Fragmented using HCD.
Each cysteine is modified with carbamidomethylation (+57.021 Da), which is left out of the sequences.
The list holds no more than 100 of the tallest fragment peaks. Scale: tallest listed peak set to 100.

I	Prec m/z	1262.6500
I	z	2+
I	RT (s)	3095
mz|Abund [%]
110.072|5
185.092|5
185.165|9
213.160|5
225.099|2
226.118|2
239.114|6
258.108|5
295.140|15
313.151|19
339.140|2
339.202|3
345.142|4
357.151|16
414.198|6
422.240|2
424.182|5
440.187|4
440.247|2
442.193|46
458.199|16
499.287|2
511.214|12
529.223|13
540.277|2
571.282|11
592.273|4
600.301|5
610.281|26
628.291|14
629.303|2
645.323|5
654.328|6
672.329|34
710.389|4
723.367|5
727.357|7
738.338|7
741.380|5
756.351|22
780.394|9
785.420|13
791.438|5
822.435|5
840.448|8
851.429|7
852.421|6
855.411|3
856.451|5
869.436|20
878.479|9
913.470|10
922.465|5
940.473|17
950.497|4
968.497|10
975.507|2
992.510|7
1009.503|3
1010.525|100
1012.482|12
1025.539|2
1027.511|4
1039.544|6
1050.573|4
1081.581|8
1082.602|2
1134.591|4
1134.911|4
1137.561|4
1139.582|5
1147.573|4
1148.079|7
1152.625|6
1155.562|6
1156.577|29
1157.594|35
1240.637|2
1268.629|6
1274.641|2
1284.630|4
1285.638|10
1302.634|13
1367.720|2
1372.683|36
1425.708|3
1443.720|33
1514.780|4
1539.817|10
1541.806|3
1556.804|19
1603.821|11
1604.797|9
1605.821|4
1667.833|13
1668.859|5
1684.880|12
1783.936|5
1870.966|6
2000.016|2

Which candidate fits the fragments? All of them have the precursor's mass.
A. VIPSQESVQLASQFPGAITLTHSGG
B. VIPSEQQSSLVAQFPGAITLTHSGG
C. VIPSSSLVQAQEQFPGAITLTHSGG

Answer: A
Ion matches (b and y): 27 for A, 17 for B and 15 for C.

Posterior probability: 0.99
Peak identities:
| m/z | ion |
|---|---|
| 110.07 | imm H |
| 185.09 | PS internal |
| 185.17 | a2 |
| 213.16 | b2 |
| 225.10 | HS internal |
| 226.12 | PGA internal |
| 239.11 | TH internal |
| 258.11 | QE internal |
| 295.14 | PSQ-H2O internal |
| 313.15 | PSQ internal |
| 339.14 | y4-H2O |
| 339.20 | PGAI internal |
| 345.14 | SQE internal |
| 357.15 | y4 |
| 440.19 | y5-H2O |
| 440.25 | PGAIT internal |
| 442.19 | PSQE internal |
| 458.20 | y5 |
| 529.22 | PSQES internal |
| 571.28 | y6 |
| 628.29 | PSQESV internal |
| 672.33 | y7 |
| 723.37 | b7-H2O |
| 741.38 | b7 |
| 785.42 | y8 |
| 822.44 | b8-H2O |
| 840.45 | b8 |
| 856.45 | y9 |
| 913.47 | y10 |
| 950.50 | b9-H2O |
| 968.50 | b9 |
| 992.51 | y11-H2O |
| 1010.53 | y11 |
| 1081.58 | b10 |
| 1139.58 | y12-H2O |
| 1147.57 | y23-H2O^2 |
| 1148.08 | y23-H2O^2 M+1 |
| 1152.63 | b11 |
| 1156.58 | y23^2 |
| 1157.59 | y12 |
| 1268.63 | y13-NH3 |
| 1285.64 | y13 |
| 1367.72 | b13 |
| 1372.68 | y14 |
| 1425.71 | y15-H2O |
| 1443.72 | y15 |
| 1514.78 | b14 |
| 1556.80 | y16 |
| 1667.83 | y17-NH3 |
| 1668.86 | b16 |
| 1684.88 | y17 |
| 1783.94 | y18 |
| 1870.97 | y19 |
| 2000.02 | y20 |